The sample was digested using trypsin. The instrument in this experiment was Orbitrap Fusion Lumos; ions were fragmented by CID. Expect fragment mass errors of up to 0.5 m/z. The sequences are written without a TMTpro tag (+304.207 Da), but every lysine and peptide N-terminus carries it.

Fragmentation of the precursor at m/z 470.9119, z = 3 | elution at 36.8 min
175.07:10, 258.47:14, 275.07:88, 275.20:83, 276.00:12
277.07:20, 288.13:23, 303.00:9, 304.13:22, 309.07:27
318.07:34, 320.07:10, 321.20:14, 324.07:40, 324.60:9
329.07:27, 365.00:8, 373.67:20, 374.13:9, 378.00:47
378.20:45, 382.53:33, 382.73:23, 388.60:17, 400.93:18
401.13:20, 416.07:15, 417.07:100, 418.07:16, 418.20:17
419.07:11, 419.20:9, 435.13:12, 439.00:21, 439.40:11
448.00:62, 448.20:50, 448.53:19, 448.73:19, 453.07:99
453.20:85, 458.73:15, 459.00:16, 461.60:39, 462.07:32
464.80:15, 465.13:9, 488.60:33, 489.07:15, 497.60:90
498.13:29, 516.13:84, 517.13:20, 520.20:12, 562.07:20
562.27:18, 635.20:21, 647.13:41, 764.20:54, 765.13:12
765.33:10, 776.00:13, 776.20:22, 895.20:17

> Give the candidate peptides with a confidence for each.
NTDEMVELR
P(correct): 99%

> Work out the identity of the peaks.
175.07 is y1+ | 288.13 is y2+ | 417.07 is y3+ | 516.13 is y4+ | 258.47 is y4++ | 647.13 is y5+ | 324.07 is y5++ | 776.20 is y6+ | 388.60 is y6++ | 520.20 is b2+ | 635.20 is b3+ | 764.20 is b4+ | 382.53 is b4++ | 895.20 is b5+ | 448.00 is b5++ | 497.60 is b6++ | 562.07 is b7++ | 373.67 is b4-H2O++ | 488.60 is b6-H2O++ | 464.80 is p-H2O+++ | 418.07 is y3+ iso1 | 517.13 is y4+ iso1 | 765.13 is b4+ iso1

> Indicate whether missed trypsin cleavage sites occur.
It has none.

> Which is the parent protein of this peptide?
Heterogeneous nuclear ribonucleoprotein K (HNRNPK, P61978), residues 38 to 46.